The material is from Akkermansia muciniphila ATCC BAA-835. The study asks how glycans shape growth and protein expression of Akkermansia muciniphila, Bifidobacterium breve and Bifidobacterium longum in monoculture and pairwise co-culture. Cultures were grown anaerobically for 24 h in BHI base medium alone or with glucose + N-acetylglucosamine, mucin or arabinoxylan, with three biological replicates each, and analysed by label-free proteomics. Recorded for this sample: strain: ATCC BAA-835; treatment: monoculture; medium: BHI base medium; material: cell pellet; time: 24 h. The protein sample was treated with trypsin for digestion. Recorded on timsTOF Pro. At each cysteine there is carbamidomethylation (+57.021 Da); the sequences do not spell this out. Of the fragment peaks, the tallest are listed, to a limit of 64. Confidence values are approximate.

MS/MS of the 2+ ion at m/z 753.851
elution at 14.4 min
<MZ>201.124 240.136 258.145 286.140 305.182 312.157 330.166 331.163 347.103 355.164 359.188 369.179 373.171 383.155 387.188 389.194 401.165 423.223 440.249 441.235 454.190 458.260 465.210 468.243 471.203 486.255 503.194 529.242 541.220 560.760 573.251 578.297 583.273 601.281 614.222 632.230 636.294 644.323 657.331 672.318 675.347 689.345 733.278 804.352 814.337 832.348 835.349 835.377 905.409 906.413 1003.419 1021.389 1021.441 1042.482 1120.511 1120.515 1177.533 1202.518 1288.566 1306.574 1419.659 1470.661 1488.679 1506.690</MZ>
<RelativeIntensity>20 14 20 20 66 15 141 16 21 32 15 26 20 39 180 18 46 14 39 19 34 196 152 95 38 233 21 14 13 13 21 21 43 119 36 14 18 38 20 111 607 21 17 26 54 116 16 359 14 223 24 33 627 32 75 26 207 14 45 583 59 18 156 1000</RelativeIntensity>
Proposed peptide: SLEGVDACPLCGTK
Estimated probability: 99%
Alternative assignments: none
Molecular formula: C61H103N17O23S2
Bond coverage: 11 of 13
Organism: Akkermansia muciniphila
Precursor neutral mass: 1505.687 Da
Interpreted peaks: b2 201.124; internal EGV 286.140; y3 305.182; b3-H2O 312.157; b3 330.166; internal DAC 347.103; b4-H2O 369.179; b4 387.188; internal EGVD 401.165; a5 458.260; y4 465.210; b5-H2O 468.243; b5 486.255; internal PLCGT 529.242; y10++ 560.760; y5 578.297; b6-H2O 583.273; b6 601.281; a7 644.323; y6-H2O 657.331; b7 672.318; y6 675.347; a8 804.352; b8-H2O 814.337; b8 832.348; y7 835.377; y8 906.413; y9 1021.441; b10 1042.482; y10 1120.511; y11 1177.533; b11 1202.518; y12-H2O 1288.566; y12 1306.574; y13 1419.659; prec 1506.690